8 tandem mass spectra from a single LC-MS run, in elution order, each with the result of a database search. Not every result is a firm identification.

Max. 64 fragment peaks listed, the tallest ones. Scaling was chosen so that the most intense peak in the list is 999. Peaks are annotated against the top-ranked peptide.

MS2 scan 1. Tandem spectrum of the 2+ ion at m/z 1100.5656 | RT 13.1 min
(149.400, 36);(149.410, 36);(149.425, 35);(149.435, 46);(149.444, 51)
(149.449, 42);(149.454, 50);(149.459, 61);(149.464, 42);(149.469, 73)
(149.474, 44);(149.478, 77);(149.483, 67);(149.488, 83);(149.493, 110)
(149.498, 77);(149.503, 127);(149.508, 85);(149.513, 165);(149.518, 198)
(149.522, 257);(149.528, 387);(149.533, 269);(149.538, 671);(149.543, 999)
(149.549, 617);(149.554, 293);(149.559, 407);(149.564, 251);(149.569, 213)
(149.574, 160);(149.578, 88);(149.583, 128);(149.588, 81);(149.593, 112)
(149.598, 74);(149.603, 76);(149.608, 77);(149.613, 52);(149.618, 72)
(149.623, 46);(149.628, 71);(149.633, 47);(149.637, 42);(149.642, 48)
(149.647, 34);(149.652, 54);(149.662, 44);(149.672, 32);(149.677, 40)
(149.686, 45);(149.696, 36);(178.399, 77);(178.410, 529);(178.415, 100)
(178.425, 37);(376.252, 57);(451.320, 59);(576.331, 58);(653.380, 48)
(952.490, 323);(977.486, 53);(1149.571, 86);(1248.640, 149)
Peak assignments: {"b1": 376.252, "y1": 451.320, "b3": 576.331, "y3": 653.380, "y6": 952.490, "b7": 977.486, "b9": 1149.571, "b10": 1248.640}
Likeliest peptide: [+304.2071]-AAEQGTDTAVPSDSDK[+304.2071] (0.65); another sequence or form (0.35)

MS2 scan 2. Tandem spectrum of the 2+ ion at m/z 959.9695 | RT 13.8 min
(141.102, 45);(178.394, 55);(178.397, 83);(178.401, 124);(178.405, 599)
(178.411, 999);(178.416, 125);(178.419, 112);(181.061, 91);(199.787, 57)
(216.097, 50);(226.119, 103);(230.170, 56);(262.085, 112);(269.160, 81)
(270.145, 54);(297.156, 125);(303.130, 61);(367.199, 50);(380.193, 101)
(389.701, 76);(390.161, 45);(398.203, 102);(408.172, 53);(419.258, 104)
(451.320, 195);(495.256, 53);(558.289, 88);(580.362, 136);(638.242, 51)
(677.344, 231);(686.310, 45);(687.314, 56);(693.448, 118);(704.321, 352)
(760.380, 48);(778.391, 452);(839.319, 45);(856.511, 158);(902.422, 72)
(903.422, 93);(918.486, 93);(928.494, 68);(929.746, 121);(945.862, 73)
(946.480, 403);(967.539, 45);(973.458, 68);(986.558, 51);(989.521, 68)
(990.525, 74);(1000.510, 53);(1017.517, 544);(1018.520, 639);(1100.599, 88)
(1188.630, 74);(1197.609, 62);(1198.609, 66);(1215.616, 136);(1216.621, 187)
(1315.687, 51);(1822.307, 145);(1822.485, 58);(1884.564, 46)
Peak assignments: {"int. TGG": 216.097, "int. PAG": 226.119, "int. TPA": 270.145, "int. PAGA": 297.156, "int. TGGS": 303.130, "int. APTP": 367.199, "y5-H2O": 390.161, "int. PAGAT": 398.203, "y5": 408.172, "b1": 419.258, "int. PTPAGA": 495.256, "b3": 677.344, "y9-H2O": 686.310, "y9": 704.321, "b4-H2O": 760.380, "b4": 778.391, "y11": 902.422, "a6": 918.486, "b6": 946.480, "y12": 973.458, "a7": 989.521, "a7 M+1": 990.525, "b7": 1017.517, "b7 M+1": 1018.520, "b9-H2O": 1197.609, "b9-H2O M+1": 1198.609, "b9": 1215.616, "b9 M+1": 1216.621}
Likeliest peptide: [+304.2071]-NEETPAAPTPAGATGGSS (0.90)

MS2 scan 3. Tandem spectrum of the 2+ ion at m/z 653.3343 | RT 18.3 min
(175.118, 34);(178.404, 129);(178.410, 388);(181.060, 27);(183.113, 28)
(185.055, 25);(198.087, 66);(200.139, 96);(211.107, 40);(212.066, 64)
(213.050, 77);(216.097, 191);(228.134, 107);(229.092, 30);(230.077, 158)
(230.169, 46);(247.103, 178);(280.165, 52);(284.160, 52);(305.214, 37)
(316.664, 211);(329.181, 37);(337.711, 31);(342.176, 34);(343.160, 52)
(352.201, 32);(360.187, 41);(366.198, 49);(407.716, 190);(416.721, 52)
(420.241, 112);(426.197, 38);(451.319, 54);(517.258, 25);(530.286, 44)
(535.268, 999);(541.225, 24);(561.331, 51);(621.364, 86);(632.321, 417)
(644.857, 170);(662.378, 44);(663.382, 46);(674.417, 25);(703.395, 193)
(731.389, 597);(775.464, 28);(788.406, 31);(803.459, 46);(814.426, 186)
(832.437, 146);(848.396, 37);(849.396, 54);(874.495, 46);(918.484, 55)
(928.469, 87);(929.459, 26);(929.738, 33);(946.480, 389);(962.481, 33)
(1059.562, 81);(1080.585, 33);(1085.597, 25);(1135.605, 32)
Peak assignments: {"int. TN-H2O": 198.087, "int. NL-CO": 200.139, "int. TN": 216.097, "int. NL": 228.134, "y2-H2O": 229.092, "y2-NH3": 230.077, "y2": 247.103, "cleaved tag": 305.214, "int. TNL": 329.181, "y3-H2O": 342.176, "y3-NH3": 343.160, "y3": 360.187, "b1": 420.241, "b2-H2O": 517.258, "b2": 535.268, "b3": 632.321, "a4": 703.395, "b4": 731.389, "b5-H2O": 814.426, "b5": 832.437, "a6": 918.484, "b6-H2O": 928.469, "b6-NH3": 929.459, "b6": 946.480, "b7": 1059.562}
Likeliest peptide: [+304.2071]-DDPVTNLNN (0.99)

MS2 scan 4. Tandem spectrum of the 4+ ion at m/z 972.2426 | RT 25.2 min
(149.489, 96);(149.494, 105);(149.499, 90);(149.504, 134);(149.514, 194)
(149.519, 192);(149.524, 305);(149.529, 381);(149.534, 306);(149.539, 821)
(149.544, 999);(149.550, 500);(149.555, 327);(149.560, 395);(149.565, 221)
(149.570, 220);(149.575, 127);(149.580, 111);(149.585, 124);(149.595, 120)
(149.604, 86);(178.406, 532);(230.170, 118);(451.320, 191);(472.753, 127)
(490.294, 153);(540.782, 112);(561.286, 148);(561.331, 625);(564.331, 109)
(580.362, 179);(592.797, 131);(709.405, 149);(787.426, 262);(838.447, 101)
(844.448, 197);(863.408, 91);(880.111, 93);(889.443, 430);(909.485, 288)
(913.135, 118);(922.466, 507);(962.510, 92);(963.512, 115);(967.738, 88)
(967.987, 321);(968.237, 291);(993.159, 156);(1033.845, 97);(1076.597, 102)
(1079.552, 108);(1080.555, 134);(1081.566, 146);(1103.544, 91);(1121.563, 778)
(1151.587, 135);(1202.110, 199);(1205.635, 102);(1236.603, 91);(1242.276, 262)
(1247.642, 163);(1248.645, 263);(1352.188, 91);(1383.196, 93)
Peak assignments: {"y1": 451.320, "b3": 490.294, "y7 2+": 561.286, "b4": 561.331, "y2": 580.362, "y3": 709.405, "b6": 787.426, "y4": 838.447, "b7": 844.448, "y12 2+": 863.408, "y5": 909.485, "precursor-H2O 4+": 967.738, "precursor-NH3 4+": 967.987, "precursor-NH3 4+ M+1": 968.237, "y23 3+": 1033.845, "y13 2+": 1079.552, "y7-H2O": 1103.544, "y7": 1121.563, "y15 2+": 1151.587, "y16 2+": 1202.110, "b22 2+": 1383.196}
Likeliest peptide: [+304.2071]-GGAAPEGPNEAEVTSGK[+304.2071]PEQEVPDAEEEK[+304.2071], carrying a sodium ion in place of a proton (+21.982 Da) at an undetermined site (0.90)

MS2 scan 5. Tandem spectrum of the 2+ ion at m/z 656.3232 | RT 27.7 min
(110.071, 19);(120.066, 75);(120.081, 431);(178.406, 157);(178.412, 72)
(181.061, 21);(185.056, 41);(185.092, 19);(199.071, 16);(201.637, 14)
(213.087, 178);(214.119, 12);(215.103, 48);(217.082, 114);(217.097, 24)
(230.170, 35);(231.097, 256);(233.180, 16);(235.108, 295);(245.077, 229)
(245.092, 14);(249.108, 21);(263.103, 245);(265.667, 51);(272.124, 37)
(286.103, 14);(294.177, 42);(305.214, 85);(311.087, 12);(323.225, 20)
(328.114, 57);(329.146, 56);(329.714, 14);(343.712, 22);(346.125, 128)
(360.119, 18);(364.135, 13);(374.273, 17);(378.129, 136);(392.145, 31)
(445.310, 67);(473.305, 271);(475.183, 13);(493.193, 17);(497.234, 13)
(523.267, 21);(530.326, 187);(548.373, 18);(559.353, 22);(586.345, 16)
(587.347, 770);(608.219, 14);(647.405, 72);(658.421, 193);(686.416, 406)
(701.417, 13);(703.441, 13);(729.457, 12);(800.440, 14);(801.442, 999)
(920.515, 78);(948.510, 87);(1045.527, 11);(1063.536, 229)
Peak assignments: {"y1": 120.066, "imm(F)": 120.081, "int. GGV": 214.119, "int. VD": 215.103, "int. DE-CO": 217.082, "y2-H2O": 231.097, "int. DF-CO": 235.108, "int. DE": 245.077, "y2": 249.108, "int. DF": 263.103, "int. GVD": 272.124, "cleaved tag": 305.214, "int. GGVD": 329.146, "y3-H2O": 346.125, "y3": 364.135, "a1": 374.273, "int. DFD": 378.129, "int. FDE": 392.145, "a2": 445.310, "b2": 473.305, "y4-H2O": 493.193, "b3": 530.326, "a4": 559.353, "b4": 587.347, "y5-H2O": 608.219, "a5": 658.421, "b5": 686.416, "b6": 801.442, "a7": 920.515, "b7": 948.510, "b8-H2O": 1045.527, "b8": 1063.536}
Likeliest peptide: [+304.2071]-PAGGVDFDET (0.99)

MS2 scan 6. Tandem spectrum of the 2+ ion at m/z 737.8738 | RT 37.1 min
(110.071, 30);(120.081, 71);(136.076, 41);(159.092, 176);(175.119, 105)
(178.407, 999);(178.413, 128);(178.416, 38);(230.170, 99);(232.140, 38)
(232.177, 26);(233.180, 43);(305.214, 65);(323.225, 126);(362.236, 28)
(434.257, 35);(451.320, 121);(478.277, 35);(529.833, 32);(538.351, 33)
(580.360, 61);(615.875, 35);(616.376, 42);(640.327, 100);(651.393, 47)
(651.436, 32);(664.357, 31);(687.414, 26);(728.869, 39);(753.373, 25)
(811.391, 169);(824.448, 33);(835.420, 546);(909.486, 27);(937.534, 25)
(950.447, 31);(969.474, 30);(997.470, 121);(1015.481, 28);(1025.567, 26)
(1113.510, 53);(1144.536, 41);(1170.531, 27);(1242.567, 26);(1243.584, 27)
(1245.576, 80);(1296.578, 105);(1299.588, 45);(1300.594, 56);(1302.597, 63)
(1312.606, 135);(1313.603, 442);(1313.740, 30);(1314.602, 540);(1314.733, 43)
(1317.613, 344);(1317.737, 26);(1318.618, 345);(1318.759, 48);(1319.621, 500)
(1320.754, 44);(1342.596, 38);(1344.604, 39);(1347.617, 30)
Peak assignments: {"imm(F)": 120.081, "imm(Y)": 136.076, "imm(W)": 159.092, "y1": 175.119, "y2": 232.140, "cleaved tag": 305.214, "b1": 362.236, "y4": 478.277, "b3": 640.327, "y5": 664.357, "precursor-H2O 2+": 728.869, "b5": 811.391, "y7": 835.420, "y8": 950.447, "a6": 969.474, "b6": 997.470, "y9": 1113.510, "b7": 1144.536}
Likeliest peptide: [+304.2071]-GYDGNWFVGR (0.99)

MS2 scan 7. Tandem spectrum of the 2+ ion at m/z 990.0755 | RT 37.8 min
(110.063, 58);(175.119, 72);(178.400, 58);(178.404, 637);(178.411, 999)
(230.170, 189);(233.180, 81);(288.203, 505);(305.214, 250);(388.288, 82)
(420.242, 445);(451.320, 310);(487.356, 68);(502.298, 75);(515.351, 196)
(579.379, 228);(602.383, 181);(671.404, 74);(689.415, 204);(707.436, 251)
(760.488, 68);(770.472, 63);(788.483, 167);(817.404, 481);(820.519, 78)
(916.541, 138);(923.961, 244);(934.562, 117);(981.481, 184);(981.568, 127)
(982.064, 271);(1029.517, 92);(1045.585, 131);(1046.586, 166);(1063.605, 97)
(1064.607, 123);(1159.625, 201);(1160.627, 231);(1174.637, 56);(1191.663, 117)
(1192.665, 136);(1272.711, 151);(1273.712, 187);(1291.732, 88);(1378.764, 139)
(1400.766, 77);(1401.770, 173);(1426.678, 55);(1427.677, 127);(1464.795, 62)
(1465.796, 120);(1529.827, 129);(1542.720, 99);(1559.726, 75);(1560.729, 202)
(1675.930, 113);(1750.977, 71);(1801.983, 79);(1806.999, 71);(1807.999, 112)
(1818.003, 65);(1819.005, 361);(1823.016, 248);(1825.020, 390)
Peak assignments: {"cleaved tag": 305.214, "y1": 451.320, "a2": 487.356, "b2": 515.351, "y2": 579.379, "b3": 602.383, "b4-H2O": 671.404, "b4": 689.415, "y3": 707.436, "a5": 760.488, "b5-H2O": 770.472, "b5": 788.483, "y4": 820.519, "b6": 916.541, "y5": 934.562, "precursor-NH3 2+": 981.568, "precursor-NH3 2+ M+1": 982.064, "b7": 1045.585, "y6-NH3": 1046.586, "y6": 1063.605, "y6 M+1": 1064.607, "b8": 1159.625, "b8 M+1": 1160.627, "y7-NH3": 1174.637, "y7": 1191.663, "y7 M+1": 1192.665, "b9": 1272.711, "y8-NH3": 1273.712, "b10": 1400.766, "y10": 1464.795}
Likeliest peptide: [+304.2071]-PLSSVQENIQQK[+304.2071] (0.99)

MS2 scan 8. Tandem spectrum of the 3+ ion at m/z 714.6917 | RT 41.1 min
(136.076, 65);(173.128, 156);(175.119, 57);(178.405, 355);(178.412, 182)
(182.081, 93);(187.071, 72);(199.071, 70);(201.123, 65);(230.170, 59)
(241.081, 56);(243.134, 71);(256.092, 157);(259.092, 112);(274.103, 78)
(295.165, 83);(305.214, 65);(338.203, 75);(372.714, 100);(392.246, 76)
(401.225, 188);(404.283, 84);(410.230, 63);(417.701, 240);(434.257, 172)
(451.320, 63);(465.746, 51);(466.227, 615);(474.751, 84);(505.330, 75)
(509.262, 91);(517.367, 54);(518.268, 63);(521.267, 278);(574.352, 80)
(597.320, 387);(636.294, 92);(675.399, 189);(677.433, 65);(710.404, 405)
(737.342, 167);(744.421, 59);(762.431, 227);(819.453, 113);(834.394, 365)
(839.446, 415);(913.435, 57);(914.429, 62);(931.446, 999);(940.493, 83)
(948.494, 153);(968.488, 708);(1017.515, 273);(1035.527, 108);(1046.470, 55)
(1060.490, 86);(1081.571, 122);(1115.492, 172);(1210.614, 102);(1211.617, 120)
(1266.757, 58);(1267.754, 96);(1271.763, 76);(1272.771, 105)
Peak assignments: {"imm(Y)": 136.076, "y1": 175.119, "int. EE-H2O": 241.081, "int. IE": 243.134, "int. EE": 259.092, "cleaved tag": 305.214, "y8 2+": 417.701, "b1": 434.257, "y9 2+": 466.227, "y5": 521.267, "b2": 597.320, "y6": 636.294, "b3": 710.404, "y7": 737.342, "y8": 834.394, "b4": 839.446, "y9-H2O": 913.435, "y9-NH3": 914.429, "y9": 931.446, "a5": 940.493, "b5": 968.488, "y10": 1060.490, "b6": 1081.571, "b7": 1210.614, "b7 M+1": 1211.617}
Likeliest peptide: [+304.2071]-EYIEELEPPTDSSTAR picked at isotope +1 (0.99)

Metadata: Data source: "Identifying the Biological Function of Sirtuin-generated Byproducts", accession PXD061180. Source species: Homo sapiens. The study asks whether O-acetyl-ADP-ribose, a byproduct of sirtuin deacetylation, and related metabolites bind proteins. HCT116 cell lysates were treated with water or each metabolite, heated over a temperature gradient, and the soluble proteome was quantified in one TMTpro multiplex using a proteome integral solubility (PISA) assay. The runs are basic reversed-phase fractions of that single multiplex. Experimental condition: strain: HCT116; material: cell lysate; extract: soluble fraction after 48-58 °C heat gradient; multiplexed treatments: water control, O-acetyl-ADP-ribose, ADP-ribose, nicotinamide, NAD, AMP (1 mM each). The digestion used trypsin. The measurements used Orbitrap Fusion Lumos as the mass spectrometer and HCD for fragmentation.